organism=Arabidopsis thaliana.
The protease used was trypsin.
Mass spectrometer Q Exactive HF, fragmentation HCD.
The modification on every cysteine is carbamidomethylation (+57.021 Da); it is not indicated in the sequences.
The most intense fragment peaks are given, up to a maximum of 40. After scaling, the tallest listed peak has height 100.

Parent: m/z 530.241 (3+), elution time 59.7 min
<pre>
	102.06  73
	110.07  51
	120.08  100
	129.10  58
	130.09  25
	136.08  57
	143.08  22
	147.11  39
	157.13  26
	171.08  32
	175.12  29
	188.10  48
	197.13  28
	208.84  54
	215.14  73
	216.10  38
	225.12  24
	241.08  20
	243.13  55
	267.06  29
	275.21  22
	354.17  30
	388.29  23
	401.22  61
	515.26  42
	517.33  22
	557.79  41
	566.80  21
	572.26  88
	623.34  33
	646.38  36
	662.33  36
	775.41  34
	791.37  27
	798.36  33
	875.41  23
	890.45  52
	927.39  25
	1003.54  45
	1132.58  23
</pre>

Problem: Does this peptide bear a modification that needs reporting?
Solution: No, none to report.

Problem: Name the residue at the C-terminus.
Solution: Arginine, R.

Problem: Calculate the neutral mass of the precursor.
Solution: Evaluating 3 × (m/z − 1.00728) gives 1587.701 Da.

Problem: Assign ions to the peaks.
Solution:
y1 +R: 175.12
y3 +PE: 401.22
y4 +N: 515.26
y5 +F: 662.33
y6 +E: 791.37
b4: 572.26
b6 +PE: 798.36
b7 +E: 927.39
Imm-E: 102.06
Imm-F: 120.08

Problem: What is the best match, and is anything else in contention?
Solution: RWNDPEEFNPER
Est. probability: 99%
Other contenders: nothing close
Probably mixed in: NTELELDEEELKK (3+, m/z 530.60): y1 147.11, b2 216.10, y2 275.21, y3 388.29, y4 517.33, y5 646.38, y7 890.45, y9 1132.58